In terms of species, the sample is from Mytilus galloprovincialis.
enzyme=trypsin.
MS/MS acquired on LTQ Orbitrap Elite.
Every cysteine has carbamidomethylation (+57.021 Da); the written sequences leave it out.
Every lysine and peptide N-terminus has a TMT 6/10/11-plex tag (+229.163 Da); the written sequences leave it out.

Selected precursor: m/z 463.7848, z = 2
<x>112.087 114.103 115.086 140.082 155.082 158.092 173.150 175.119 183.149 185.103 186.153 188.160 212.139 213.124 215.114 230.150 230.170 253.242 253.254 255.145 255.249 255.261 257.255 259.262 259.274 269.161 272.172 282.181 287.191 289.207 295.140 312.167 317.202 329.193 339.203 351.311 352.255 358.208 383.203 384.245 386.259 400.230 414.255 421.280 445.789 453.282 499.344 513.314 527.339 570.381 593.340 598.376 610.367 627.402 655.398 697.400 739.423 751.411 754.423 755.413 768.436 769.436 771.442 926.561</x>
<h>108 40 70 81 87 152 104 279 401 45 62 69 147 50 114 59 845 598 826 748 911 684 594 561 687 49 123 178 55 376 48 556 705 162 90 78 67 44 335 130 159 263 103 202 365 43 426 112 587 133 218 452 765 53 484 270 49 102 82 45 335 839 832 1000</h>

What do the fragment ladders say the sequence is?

The precursor is at m/z 463.7848, its charge is 2+, and its neutral mass is 925.555 Da.

y series | from C-terminus | start H2O + H+ (19.018):
y1 175.119: +156.101 = R
y2 272.172: +97.053 = P
y3 329.193: +57.021 = G
y4 400.230: +71.037 = A
y5 513.314: +113.084 = L/I
y6 610.367: +97.053 = P
Subtract the last y ion from the whole peptide (MH+): 316.20 = S with the terminal +229.16

Take a proton (1.007) as the start and read the b series from the N-terminus:
b1 317.202: +316.195 = S with the terminal +229.16
b2 414.255: +97.053 = P
b3 527.339: +113.084 = L/I
b4 598.376: +71.037 = A
b5 655.398: +57.022 = G
MH+ minus water minus the last b ion: 253.15 = a gap that fits P + R (order open)

Peptide: SPIAGPR | calculated mass: 925.555 Da. The mass differences alone cannot distinguish L from I.

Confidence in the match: near certain, 99%
What each peak is:
112.087	imm(R-NH3)
158.092	y1-NH3
175.119	y1
230.170	cleaved tag
255.145	y2-NH3
272.172	y2
282.181	internal PIA
289.207	a1
312.167	y3-NH3
317.202	b1
329.193	y3
339.203	internal PIAG
383.203	y4-NH3
386.259	a2
400.230	y4
414.255	b2
499.344	a3
513.314	y5
527.339	b3
570.381	a4
593.340	y6-NH3
598.376	b4
610.367	y6
627.402	a5
655.398	b5
926.561	parent